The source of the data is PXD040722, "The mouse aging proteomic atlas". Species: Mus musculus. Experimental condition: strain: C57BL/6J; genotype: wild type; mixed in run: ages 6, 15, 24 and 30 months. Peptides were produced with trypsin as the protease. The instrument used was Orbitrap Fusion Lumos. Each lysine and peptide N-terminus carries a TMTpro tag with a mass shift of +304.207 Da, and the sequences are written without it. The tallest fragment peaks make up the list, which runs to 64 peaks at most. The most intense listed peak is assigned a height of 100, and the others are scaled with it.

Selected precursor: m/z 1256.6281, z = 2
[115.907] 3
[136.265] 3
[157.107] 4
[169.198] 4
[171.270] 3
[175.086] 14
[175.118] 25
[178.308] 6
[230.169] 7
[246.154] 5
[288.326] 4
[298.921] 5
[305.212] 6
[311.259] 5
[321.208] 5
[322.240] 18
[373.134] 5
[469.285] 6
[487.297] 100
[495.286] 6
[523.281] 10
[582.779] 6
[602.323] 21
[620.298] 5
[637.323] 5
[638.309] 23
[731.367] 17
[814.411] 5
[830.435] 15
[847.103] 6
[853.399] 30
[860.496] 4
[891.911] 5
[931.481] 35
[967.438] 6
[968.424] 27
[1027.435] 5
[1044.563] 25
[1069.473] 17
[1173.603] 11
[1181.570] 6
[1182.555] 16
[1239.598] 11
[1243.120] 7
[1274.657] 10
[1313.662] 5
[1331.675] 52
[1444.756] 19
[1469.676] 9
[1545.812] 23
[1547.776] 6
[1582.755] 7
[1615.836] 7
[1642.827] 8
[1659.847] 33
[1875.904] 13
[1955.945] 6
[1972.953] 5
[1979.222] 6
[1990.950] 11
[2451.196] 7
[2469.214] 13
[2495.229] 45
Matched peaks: y1 175.12, y2 246.15, y4 487.30, y5 602.32, y6 731.37, y7 830.44, y8 931.48, y9 1044.56, y10 1173.60, y11 1274.66, y12 1331.68, y13 1444.76, y14 1545.81, y15 1659.85, b1 523.28, b2 637.32, b4 853.40, b5 967.44, b7 1181.57, y1-H2O 157.11, y4-H2O 469.29, y12-H2O 1313.66, y15-NH3 1642.83, y18-NH3 1972.95, b2-NH3 620.30, a1 495.29, int EDQ 373.13, whole tag 305.21
Potential peptides:
  W(+31.99)NTDNTLGTEITVEDQLAR (90%)
Bonds covered: 16 of 18
Protein's organism: Mus musculus
Residues whose order the peaks leave open: T3-D4, Q16-L17